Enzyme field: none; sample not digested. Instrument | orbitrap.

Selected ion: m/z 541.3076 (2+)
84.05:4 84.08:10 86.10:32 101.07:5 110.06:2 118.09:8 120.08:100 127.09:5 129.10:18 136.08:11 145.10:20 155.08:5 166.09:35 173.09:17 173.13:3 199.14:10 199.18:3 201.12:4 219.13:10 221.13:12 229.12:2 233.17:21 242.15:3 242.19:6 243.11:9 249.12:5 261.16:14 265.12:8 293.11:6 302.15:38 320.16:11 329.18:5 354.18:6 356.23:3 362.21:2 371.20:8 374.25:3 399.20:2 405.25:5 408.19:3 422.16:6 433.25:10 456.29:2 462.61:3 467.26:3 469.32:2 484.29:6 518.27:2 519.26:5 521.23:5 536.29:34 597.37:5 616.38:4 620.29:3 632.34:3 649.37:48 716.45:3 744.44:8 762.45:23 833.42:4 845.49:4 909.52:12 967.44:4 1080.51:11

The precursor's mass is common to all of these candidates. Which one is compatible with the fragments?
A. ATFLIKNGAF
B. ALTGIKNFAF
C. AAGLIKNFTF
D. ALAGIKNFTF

The peptide is ATFLIKNGAF (A).

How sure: high, 99%
Annotated peaks: 84.08: imm. K-NH3, 86.10: imm. L/I, 120.08: imm. F, 145.10: a2, 155.08: b2-H2O, 166.09: y1, 173.09: b2, 221.13: internal TF-CO, 233.17: internal FL-CO, 242.19: internal IK, 243.11: internal NGA, 249.12: internal TF, 261.16: internal FL, 302.15: b3-H2O, 320.16: b3, 356.23: internal IKN, 362.21: internal TFL, 371.20: internal KNGA, 374.25: internal FLI, 405.25: a4, 408.19: y4, 433.25: b4, 469.32: internal LIKN, 519.26: y5-NH3, 536.29: y5, 632.34: y6-NH3, 649.37: y6, 762.45: y7, 845.49: b8, 909.52: y8